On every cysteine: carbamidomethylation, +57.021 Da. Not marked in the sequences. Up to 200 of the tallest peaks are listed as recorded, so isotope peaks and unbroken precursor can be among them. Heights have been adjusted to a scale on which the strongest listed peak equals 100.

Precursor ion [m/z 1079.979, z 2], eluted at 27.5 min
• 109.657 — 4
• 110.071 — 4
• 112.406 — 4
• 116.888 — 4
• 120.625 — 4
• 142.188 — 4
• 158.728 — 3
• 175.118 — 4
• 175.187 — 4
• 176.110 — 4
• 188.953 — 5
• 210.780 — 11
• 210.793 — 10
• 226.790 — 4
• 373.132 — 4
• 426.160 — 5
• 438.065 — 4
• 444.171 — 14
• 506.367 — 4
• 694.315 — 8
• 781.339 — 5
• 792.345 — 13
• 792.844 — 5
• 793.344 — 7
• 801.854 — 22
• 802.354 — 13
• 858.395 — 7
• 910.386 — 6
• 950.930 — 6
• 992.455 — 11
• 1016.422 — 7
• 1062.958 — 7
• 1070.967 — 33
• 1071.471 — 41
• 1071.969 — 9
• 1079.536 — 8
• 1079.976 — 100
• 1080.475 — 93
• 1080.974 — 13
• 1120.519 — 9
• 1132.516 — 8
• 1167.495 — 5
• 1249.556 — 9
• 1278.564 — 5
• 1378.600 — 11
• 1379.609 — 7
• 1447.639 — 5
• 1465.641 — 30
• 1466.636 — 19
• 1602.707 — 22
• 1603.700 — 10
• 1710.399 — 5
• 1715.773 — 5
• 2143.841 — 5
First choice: EENALHSEEQTVSESENAR
Reliability: high
Also possible: none close
Modified residues: none
Cleavages seen: 11 of 18
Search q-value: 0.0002
Neutral mass: 2157.943 Da
Stretches of unproven order: T11-V12, S13-A18
Fragment assignments: [(175.118, "y1"), (792.345, "y7"), (992.455, "y9"), (1120.519, "y10"), (1249.556, "y11"), (1378.600, "y12"), (1465.641, "y13"), (1602.707, "y14"), (801.854, "y14++"), (1715.773, "y15"), (858.395, "y15++"), (950.930, "y17++"), (373.132, "b3"), (444.171, "b4"), (694.315, "b6"), (781.339, "b7"), (910.386, "b8"), (1167.495, "b10"), (1447.639, "y13-H2O"), (426.160, "b4-H2O"), (1070.967, "p-H2O++"), (1079.976, "p++"), (110.071, "Imm-H"), (793.344, "y7 M+1"), (802.354, "y14++ M+1"), (1071.471, "p-H2O++ M+1"), (1071.969, "p-H2O++ M+2"), (1080.475, "p++ M+1"), (1080.974, "p++ M+2"), (1379.609, "y12 M+1"), (1466.636, "y13 M+1"), (1603.700, "y14 M+1")]

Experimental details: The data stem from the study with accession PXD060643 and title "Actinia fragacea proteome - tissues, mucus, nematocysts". The sample originates from Actinia fragacea. The proteins had been digested by trypsin. Recorded on Q Exactive HF.